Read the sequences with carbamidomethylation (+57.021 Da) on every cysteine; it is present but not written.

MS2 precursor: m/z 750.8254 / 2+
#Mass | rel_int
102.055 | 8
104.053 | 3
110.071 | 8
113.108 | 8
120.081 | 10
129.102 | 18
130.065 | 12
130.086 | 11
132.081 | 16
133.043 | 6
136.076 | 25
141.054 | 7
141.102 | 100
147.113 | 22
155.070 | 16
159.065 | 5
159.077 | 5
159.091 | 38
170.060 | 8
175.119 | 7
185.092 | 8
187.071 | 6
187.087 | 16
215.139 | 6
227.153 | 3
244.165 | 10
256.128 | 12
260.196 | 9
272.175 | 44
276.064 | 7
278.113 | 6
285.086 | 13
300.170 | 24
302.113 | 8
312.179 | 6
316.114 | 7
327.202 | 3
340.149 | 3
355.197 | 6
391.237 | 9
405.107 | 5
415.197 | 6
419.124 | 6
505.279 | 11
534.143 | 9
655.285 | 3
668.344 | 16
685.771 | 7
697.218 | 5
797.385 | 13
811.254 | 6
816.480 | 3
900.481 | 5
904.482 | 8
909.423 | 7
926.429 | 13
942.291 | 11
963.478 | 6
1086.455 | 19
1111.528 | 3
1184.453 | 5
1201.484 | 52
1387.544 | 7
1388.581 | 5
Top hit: IWDCEEYNMIK
Estimated confidence: 99%
Formula: C66H97N15O21S2
Theoretical neutral mass: 1499.6425 Da
Error: -4.2 ppm
Explained intensity: 51%
Bond coverage: 9 of 10
From protein: Dynein regulatory complex protein 1 (DRC1, Q96MC2)
Residues: 278-288
Explained peaks: {"102.06": "immonium E", "104.05": "immonium M", "129.10": "y1-18", "130.09": "y1-17", "133.04": "immonium C(cam)", "136.08": "immonium Y", "147.11": "y1", "159.09": "immonium W", "260.20": "y2", "272.18": "a2", "276.06": "internal-DC", "278.11": "internal-YN", "300.17": "b2", "302.11": "internal-WD", "391.24": "y3", "405.11": "internal-DCE", "415.20": "b3", "419.12": "internal-CEE", "505.28": "y4", "668.34": "y5", "685.77": "y10-17^2", "797.39": "y6", "926.43": "y7", "1086.46": "y8", "1184.45": "y9-17", "1201.48": "y9"}

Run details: The sample was sourced from Homo sapiens. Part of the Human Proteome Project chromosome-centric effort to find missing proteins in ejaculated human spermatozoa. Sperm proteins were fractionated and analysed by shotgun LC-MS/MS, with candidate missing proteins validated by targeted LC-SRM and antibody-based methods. Conditions of this sample: material: ejaculated spermatozoa. Digestion: trypsin. The experiment used HCD for fragmentation.